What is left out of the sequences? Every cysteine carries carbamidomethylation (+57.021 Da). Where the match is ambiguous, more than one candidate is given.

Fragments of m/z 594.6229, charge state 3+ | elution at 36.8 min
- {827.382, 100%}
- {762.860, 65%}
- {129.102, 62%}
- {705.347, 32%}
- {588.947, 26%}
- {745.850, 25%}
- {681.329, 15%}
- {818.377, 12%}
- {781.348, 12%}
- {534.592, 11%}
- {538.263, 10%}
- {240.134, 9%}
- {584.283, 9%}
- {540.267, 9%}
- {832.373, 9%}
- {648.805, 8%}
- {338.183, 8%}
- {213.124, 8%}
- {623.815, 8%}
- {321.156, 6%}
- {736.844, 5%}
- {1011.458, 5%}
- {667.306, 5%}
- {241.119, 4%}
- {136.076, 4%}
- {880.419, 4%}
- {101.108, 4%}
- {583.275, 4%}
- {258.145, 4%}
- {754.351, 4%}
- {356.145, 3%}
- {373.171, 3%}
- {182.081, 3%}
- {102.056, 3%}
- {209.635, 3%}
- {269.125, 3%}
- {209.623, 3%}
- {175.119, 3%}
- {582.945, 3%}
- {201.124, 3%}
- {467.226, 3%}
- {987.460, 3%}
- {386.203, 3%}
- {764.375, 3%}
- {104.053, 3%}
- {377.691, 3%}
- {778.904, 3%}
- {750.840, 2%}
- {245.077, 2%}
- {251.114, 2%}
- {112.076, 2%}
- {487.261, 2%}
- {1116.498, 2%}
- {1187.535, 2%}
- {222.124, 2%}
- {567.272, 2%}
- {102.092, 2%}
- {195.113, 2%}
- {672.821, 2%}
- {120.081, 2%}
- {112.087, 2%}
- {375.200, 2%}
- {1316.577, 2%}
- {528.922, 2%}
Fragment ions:
  182.08 y1 +Y
  338.18 y2 +R
  467.23 y3 +E
  538.26 y4 +A
  667.31 y5 +E
  781.35 y6 +N
  880.42 y7 +V
  1011.46 y8 +M
  584.28 y9^2 +R
  648.81 y10^2 +E
  705.35 y11^2 +I
  762.86 y12^2 +D
  827.38 y13^2 +E
  258.15 b2 +KE
  373.17 b3 +D
  386.20 b6^2 +IER
  321.16 y2-NH3
  754.35 y12-NH3^2
  818.38 y13-H2O^2
  240.13 b2-H2O
  241.12 b2-NH3
  356.15 b3-NH3
  377.69 b6-NH3^2
  101.11 a1
  588.95 precursor-NH3^3
  245.08 ED internal
  102.06 immonium E
  104.05 immonium M
  112.09 immonium R-NH3
  136.08 immonium Y
Suggested sequence: KEDIERMVNEAERY
Certainty: firm
Modified residues: none | Molecular formula: C74H120N22O27S | Mass error: +3.1 ppm | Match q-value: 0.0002 | Order not shown by the fragments: none

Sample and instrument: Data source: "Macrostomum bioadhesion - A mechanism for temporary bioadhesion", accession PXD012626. The sample under study is from Macrostomum lignano. Sample conditions: strain: DV1; material: tail tissue; extract: deglycosylated. Digestion protease: Lys-N. Spectra from Q Exactive, fragmentation method HCD.